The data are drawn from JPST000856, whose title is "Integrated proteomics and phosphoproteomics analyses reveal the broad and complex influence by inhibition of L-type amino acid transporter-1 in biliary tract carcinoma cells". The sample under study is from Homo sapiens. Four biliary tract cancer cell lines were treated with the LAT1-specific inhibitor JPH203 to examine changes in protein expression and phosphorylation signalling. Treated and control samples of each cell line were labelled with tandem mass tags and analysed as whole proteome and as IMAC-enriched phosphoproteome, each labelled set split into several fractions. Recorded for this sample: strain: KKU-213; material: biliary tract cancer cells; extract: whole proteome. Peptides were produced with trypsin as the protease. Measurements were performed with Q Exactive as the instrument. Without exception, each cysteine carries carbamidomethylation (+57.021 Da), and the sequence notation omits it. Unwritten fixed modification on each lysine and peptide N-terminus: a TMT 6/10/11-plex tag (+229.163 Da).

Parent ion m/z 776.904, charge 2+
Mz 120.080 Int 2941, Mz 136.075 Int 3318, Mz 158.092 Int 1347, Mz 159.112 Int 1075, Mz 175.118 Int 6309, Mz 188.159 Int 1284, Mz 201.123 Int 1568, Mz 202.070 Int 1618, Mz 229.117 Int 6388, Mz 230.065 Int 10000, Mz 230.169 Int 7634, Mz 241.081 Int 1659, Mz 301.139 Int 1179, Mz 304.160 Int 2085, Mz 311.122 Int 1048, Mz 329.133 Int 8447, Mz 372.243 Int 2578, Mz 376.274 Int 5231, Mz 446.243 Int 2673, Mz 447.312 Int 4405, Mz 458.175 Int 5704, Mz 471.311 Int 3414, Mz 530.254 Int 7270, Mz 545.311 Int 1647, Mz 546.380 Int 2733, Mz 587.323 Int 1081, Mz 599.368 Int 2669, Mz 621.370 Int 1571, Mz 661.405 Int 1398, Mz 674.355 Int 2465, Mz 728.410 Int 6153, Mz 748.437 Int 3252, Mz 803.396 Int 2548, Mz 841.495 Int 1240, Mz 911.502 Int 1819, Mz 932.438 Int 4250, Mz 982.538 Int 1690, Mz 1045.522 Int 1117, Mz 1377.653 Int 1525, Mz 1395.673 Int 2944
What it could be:
  SQ(deam)VEEELFSVR [high, 98%]
Molecular formula: C65[13C]4H110N15[15N]O24
Share of listed intensity explained: 27%
From protein: Plectin (PLEC, Q15149)
Organism: Homo sapiens
Order not shown by the fragments: S1-Q2, F8-V10
Fragment ions:
y1: 175.12
y5: 621.37
b2: 446.24
b3: 545.31
b4: 674.36
b5: 803.40
b6: 932.44
b7: 1045.52
y1-NH3: 158.09
imm F: 120.08
tag ion: 230.17